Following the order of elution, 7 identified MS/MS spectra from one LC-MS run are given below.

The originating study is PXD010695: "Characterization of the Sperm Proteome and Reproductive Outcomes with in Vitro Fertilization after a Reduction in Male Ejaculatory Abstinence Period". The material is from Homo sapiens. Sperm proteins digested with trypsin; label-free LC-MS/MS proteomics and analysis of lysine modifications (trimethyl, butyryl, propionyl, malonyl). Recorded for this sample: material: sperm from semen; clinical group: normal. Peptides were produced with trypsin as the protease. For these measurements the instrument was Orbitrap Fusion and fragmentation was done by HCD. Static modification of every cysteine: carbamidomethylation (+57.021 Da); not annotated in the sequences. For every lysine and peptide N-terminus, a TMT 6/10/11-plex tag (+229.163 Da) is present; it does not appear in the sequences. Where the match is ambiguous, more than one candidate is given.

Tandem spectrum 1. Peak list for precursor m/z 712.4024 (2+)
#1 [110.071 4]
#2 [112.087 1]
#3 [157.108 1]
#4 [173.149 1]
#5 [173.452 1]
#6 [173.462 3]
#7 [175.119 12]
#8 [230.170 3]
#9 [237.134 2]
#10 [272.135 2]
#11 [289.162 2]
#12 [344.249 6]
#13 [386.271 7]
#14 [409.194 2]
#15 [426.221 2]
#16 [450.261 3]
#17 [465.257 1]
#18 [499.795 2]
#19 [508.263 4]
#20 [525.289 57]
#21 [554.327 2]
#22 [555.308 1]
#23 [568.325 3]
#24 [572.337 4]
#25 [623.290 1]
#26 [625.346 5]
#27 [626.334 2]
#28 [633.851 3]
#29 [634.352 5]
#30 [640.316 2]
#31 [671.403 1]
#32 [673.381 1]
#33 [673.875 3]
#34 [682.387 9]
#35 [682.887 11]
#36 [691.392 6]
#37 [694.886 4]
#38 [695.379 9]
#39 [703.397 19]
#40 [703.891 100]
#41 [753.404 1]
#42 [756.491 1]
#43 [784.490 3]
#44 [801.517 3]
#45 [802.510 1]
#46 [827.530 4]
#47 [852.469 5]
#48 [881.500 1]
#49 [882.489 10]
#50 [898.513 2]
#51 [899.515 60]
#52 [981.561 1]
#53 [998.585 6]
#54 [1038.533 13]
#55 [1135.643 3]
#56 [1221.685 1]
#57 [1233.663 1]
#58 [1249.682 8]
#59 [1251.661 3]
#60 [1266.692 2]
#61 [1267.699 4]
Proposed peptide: RGEVIDVHNR (confidence 99%)
Molecular formula: C57[13C]4H103N20[15N]O18
Share of listed intensity explained: 81%
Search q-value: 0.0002
Neutral mass: 1422.790 Da
Fragment matches:
- imm H, 110.07
- imm R-NH3, 112.09
- y1-H2O, 157.11
- y1, 175.12
- intact tag, 230.17
- VH internal, 237.13
- y2-NH3, 272.14
- y2, 289.16
- b1, 386.27
- y3-NH3, 409.19
- y3, 426.22
- b6^2, 450.26
- b7^2, 499.80
- y4-NH3, 508.26
- y4, 525.29
- b3-H2O, 554.33
- b3-NH3, 555.31
- b8^2, 568.33
- b3, 572.34
- y5-NH3, 623.29
- b9^2, 625.35
- y5, 640.32
- b4, 671.40
- prec-H2O^2, 703.40
- prec-NH3^2, 703.89
- y6, 753.40
- a5, 756.49
- b5, 784.49
- y7, 852.47
- b6-H2O, 881.50
- b6-NH3, 882.49
- b6, 899.52
- b7-NH3, 981.56
- b7, 998.59
- y9, 1038.53
- b8, 1135.64
- a9, 1221.69
- b9, 1249.68

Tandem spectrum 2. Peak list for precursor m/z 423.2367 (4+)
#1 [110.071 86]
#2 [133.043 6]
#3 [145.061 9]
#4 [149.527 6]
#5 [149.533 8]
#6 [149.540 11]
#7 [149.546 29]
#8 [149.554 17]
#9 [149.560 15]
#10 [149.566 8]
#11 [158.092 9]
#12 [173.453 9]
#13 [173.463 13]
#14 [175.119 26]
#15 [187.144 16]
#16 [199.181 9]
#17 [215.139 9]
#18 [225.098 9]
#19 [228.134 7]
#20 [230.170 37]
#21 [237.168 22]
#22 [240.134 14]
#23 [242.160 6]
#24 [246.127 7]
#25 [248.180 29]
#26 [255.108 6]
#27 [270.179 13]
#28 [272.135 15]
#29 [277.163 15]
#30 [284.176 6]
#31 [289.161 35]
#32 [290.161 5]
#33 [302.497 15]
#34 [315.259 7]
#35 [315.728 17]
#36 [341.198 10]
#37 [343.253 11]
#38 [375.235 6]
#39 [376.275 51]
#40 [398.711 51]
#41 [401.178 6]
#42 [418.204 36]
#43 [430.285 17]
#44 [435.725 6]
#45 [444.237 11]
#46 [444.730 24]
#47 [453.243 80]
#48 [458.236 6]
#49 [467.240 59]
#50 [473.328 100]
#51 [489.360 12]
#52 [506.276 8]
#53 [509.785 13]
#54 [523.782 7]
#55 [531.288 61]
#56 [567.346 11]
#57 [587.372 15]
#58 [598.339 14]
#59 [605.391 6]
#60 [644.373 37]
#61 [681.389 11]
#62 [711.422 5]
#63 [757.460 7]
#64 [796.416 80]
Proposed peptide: LSHNDHILIENR (confidence 99%)
Molecular formula: C70[13C]4H121N22[15N]O22
Share of listed intensity explained: 49%
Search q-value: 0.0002
Neutral mass: 1688.918 Da
Fragment matches:
- imm H, 110.07
- y1-NH3, 158.09
- y1, 175.12
- SH internal, 225.10
- intact tag, 230.17
- y2-NH3, 272.14
- b3^2, 284.18
- y2, 289.16
- a1, 315.26
- b4^2, 341.20
- b1, 343.25
- b5^2, 398.71
- y3-NH3, 401.18
- y3, 418.20
- b2, 430.29
- b6-H2O^2, 458.24
- b6^2, 467.24
- b7^2, 523.78
- y4, 531.29
- b3, 567.35
- y5, 644.37
- b4, 681.39
- y6, 757.46
- b5, 796.42

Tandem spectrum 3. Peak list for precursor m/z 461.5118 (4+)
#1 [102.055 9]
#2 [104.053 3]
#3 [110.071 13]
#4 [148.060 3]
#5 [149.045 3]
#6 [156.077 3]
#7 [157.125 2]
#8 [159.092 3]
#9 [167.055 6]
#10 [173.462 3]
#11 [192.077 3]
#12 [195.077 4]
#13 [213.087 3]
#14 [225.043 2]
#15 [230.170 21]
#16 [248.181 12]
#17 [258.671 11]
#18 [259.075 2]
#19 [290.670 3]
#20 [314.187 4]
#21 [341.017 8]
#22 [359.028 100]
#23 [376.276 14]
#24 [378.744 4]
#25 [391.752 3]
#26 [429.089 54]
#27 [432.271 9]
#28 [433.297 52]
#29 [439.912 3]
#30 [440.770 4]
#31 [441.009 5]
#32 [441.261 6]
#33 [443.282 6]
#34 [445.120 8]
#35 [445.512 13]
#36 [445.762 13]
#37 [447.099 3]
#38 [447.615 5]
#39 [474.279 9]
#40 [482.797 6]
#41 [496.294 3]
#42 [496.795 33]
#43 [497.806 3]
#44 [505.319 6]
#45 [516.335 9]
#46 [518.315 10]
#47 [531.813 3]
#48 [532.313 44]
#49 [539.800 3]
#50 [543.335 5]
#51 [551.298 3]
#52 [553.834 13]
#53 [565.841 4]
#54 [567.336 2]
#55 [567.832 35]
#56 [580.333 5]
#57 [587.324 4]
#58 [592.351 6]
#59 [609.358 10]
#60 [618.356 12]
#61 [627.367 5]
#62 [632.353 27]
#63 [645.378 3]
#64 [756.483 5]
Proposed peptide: FEKEAAEM[Oxidation]GK (confidence 99%)
Molecular formula: C73[13C]12H138N15[15N]3O24S
Share of listed intensity explained: 44%
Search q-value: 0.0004
Neutral mass: 1842.018 Da
Fragment matches:
- imm E, 102.06
- imm M, 104.05
- intact tag, 230.17
- y3-CH4SO^2, 258.67
- y3^2, 290.67
- y1, 376.28
- b3^2, 432.27
- y2, 433.30
- prec-CH4SO^4, 445.51
- prec-CH4SO^4 M+1, 445.76
- b4^2, 496.80
- y3-CH4SO, 516.34
- b5^2, 532.31
- b6^2, 567.83
- y3, 580.33
- b7^2, 632.35
- y4-CH4SO, 645.38

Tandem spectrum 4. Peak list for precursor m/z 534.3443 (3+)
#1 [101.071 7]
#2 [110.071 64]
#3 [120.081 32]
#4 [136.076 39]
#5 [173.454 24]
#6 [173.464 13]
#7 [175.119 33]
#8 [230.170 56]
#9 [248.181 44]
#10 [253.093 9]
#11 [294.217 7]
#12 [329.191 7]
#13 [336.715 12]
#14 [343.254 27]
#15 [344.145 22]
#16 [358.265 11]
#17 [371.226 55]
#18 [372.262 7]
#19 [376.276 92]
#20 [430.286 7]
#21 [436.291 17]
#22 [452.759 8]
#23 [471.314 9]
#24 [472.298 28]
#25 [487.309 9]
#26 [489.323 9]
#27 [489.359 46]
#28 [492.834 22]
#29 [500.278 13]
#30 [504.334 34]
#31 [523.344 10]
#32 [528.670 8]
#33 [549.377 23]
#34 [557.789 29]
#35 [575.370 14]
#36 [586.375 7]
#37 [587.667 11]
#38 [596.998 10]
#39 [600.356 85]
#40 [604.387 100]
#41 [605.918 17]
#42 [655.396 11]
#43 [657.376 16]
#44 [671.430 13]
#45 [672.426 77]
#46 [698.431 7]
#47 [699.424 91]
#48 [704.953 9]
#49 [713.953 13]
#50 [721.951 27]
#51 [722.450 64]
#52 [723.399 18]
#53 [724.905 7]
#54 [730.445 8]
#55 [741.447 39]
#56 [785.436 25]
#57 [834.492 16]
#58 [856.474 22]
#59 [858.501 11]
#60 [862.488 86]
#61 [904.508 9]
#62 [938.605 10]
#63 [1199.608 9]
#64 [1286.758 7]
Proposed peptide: KGVQLLLSER (confidence 90%)
Molecular formula: C66[13C]8H131N17[15N]2O19
Share of listed intensity explained: 14%
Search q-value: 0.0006
Neutral mass: 1600.011 Da
Fragment matches:
- imm Q, 101.07
- y1, 175.12
- intact tag, 230.17
- b1^2, 294.22
- b3^2, 372.26
- b4^2, 436.29
- b5^2, 492.83
- prec-NH3^3, 528.67
- b6^2, 549.38
- b7^2, 605.92
- b9-H2O^2, 704.95
- b9^2, 713.95
- y6, 730.45
- y7, 858.50
Another precursor seems to contribute: LEQGQAIDDLM[Oxidation]PAQK [z=4] - y1 376.28, b2 472.30, y2 504.33, y3 575.37, b3 600.36, b4 657.38, y4 672.43, b5 785.44, b6 856.47, b9 1199.61

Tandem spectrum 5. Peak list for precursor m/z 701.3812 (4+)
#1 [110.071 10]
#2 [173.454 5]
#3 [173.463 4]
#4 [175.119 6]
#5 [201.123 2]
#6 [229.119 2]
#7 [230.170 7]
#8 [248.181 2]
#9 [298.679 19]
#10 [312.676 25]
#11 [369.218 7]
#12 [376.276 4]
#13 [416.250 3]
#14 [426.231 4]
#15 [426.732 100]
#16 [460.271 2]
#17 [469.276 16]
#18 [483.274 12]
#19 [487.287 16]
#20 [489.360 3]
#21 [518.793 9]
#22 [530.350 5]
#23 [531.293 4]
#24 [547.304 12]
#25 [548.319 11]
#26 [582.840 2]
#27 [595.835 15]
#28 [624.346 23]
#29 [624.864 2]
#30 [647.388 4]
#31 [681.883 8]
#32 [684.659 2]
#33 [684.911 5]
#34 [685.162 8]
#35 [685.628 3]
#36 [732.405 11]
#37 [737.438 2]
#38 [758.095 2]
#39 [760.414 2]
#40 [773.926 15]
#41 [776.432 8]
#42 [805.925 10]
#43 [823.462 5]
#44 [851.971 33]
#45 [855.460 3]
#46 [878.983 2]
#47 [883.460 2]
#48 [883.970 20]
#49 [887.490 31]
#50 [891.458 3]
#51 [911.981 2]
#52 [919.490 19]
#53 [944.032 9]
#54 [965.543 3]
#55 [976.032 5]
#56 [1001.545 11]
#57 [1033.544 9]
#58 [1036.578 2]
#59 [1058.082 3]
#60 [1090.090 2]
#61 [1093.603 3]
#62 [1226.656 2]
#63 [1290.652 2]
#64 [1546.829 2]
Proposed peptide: WAHLDIAGVM[Oxidation]TNKDEVPYLR (confidence 99%)
Molecular formula: C121[13C]8H202N30[15N]2O35S
Share of listed intensity explained: 83%
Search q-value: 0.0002
Neutral mass: 2801.496 Da
Fragment matches:
- imm H, 110.07
- y1, 175.12
- LD-CO internal, 201.12
- LD internal, 229.12
- intact tag, 230.17
- b3^2, 312.68
- b4^2, 369.22
- b1, 416.25
- b5^2, 426.73
- b2-H2O, 469.28
- b6^2, 483.27
- b2, 487.29
- b7^2, 518.79
- y4-NH3, 531.29
- b8^2, 547.30
- y4, 548.32
- b3, 624.35
- y8^2, 624.86
- y5, 647.39
- y9^2, 681.88
- y10^2, 732.41
- b4, 737.44
- y11-CH4SO^2, 773.93
- y6, 776.43
- y11^2, 805.93
- y12-CH4SO^2, 823.46
- y13-CH4SO^2, 851.97
- y12^2, 855.46
- y13^2, 883.97
- y14-CH4SO^2, 887.49
- y7, 891.46
- y14^2, 919.49
- y15-CH4SO^2, 944.03
- b6, 965.54
- y15^2, 976.03
- y16-CH4SO^2, 1001.55
- y16^2, 1033.54
- b7, 1036.58
- y17-CH4SO^2, 1058.08
- y17^2, 1090.09
- b8, 1093.60

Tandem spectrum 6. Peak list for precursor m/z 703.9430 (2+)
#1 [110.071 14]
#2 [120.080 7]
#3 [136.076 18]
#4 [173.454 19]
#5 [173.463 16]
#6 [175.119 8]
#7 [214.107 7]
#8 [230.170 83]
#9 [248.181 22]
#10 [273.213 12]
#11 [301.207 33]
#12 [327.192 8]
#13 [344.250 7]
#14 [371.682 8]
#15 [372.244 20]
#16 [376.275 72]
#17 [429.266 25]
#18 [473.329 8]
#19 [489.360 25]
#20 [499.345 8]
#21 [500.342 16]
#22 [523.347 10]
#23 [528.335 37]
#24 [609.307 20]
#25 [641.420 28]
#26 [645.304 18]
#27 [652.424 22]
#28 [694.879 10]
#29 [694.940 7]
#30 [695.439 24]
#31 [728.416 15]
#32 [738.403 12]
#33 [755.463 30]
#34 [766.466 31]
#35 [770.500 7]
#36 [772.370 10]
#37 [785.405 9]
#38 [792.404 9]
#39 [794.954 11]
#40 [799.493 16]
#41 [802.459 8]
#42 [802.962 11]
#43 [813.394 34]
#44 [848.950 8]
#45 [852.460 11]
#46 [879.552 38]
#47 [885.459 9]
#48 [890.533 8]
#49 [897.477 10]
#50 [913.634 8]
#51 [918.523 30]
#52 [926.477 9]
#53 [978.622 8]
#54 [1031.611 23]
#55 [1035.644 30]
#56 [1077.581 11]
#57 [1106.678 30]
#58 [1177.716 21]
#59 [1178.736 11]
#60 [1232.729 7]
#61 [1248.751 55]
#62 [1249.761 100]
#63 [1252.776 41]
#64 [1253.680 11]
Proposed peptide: AAGVLNYLK (confidence 99%)
Molecular formula: C60[13C]8H113N13[15N]2O16
Share of listed intensity explained: 49%
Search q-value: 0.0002
Neutral mass: 1405.871 Da
Fragment matches:
- imm Y, 136.08
- intact tag, 230.17
- a1, 273.21
- b1, 301.21
- a2, 344.25
- b2, 372.24
- y1, 376.28
- b3, 429.27
- y2, 489.36
- a4, 500.34
- b4, 528.34
- b5, 641.42
- y3, 652.42
- prec-H2O^2, 694.94
- b6, 755.46
- y4, 766.47
- y5, 879.55
- a7, 890.53
- b7, 918.52
- y6, 978.62
- b8, 1031.61
- y7, 1035.64
- y8, 1106.68
Another precursor seems to contribute: TYDYLFK [z=2] - y2 523.35, b3 609.31, b4 772.37, y4 799.49, b5 885.46, y6 1077.58

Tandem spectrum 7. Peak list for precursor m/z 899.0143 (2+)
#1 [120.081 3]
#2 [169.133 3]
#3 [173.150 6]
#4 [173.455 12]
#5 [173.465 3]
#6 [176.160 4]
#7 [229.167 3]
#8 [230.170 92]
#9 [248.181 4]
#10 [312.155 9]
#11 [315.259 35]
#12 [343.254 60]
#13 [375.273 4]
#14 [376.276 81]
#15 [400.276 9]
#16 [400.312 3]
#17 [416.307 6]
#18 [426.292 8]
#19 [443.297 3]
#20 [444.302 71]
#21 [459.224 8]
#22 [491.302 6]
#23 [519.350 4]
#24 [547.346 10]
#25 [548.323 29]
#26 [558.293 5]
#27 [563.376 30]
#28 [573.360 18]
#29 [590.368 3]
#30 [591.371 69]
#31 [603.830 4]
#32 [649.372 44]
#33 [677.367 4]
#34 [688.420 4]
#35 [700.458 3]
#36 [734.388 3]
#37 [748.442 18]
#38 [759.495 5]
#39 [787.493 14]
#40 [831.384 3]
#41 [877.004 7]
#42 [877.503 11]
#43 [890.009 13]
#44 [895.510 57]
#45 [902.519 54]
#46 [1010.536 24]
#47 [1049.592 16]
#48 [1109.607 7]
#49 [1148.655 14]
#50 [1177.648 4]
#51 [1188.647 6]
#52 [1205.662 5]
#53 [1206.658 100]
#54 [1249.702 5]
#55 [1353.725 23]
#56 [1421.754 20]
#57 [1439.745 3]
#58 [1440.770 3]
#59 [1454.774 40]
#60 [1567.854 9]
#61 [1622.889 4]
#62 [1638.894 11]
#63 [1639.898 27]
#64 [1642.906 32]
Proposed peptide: ITFPVDFVTGDK (confidence 99%)
Molecular formula: C79[13C]8H135N15[15N]2O23
Share of listed intensity explained: 84%
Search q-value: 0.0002
Neutral mass: 1796.014 Da
Fragment matches:
- imm F, 120.08
- intact tag, 230.17
- PVD internal, 312.16
- a1, 315.26
- b1, 343.25
- y1, 376.28
- a2, 416.31
- b2-H2O, 426.29
- b2, 444.30
- FPVD internal, 459.22
- y2, 491.30
- y3, 548.32
- PVDFV internal, 558.29
- a3, 563.38
- b3-H2O, 573.36
- b3, 591.37
- y9^2, 603.83
- y4, 649.37
- y10^2, 677.37
- b4, 688.42
- y5, 748.44
- a5, 759.50
- b5, 787.49
- y6-H2O, 877.50
- prec-H2O^2, 890.01
- y6, 895.51
- b6, 902.52
- y7, 1010.54
- b7, 1049.59
- y8, 1109.61
- b8, 1148.66
- y9-H2O, 1188.65
- y9, 1206.66
- b9, 1249.70
- y10, 1353.73
- b11, 1421.75
- y11, 1454.77